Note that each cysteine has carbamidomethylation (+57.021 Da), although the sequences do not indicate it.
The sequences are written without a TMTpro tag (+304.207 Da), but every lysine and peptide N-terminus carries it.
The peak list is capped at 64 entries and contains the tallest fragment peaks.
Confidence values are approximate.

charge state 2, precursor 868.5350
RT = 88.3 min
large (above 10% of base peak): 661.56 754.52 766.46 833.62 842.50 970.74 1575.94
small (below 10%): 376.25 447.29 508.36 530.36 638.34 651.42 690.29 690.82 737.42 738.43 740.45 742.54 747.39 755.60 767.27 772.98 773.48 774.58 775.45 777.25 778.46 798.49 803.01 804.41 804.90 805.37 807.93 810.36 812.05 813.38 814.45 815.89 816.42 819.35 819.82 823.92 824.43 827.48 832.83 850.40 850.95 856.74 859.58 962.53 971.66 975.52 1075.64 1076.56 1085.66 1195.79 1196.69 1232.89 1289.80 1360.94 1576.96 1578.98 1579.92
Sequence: AAGFDPVIKPL
Chance of being right: 99%
Elemental formula: C70[13C]14H136N14[15N]4O20
Calculated monoisotopic mass: 1735.0529 Da
Precursor mass error: +1.4 ppm
Explained intensity: 52%
Protein match: ABC transport protein BldKB (KY5_5222c, A0A291QEL2)
Precursor neutral mass: 1735.055 Da
Residues the ladder does not order: P6-V7, P10-L11
Identified fragments:
754.52 b9++
766.46 b5
970.74 y6
661.56 y3
1075.64 b8
962.53 b7
971.66 y6 isotope
774.58 y4
651.42 b4
1360.94 y10
376.25 b1
1289.80 y9
1085.66 y7
447.29 b2
859.58 parent-H2O++
767.27 b5 isotope
1076.56 b8 isotope
1232.89 y8

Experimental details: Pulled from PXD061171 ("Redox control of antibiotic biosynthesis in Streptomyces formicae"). The biological source of the sample is Streptomyces formicae. Enzymatic digestion was performed using trypsin. Setup: Orbitrap Eclipse, CID. Fragment masses are of low resolution, good to about 0.5 m/z.